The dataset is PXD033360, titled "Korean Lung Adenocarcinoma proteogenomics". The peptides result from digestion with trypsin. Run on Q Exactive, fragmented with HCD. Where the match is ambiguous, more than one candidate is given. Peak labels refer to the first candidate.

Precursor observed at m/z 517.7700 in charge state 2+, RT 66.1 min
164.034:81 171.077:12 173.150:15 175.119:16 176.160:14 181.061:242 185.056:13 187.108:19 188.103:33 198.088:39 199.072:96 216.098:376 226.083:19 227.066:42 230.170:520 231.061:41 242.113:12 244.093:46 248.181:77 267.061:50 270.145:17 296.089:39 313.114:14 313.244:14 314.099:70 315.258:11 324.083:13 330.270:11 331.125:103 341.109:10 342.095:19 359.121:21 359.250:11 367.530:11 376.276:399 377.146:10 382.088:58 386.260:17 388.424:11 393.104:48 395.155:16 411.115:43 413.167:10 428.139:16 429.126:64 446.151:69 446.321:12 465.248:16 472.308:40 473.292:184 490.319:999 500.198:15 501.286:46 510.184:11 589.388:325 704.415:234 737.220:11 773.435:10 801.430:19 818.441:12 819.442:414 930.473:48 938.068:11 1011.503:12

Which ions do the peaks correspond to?
y2 490.319
whole tag 230.170
y5 819.442
y1 376.276
b2 216.098
y3 589.388
y4 704.415
y2-NH3 473.292
b3 331.125
b2-NH3 199.072
b3-NH3 314.099
b4 446.151
b4-NH3 429.126
y6-NH3 930.473
QD internal 244.093
DD internal 231.061
y2-H2O 472.308
b2-H2O 198.088
a2 188.103
QDD internal 359.121
y5-H2O 801.430
y6-H2O^2 465.248
b4-H2O 428.139
b3-H2O 313.114
y1-NH3 359.250

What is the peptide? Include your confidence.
{"SQDDVNK[TMT6plex]": "99%"}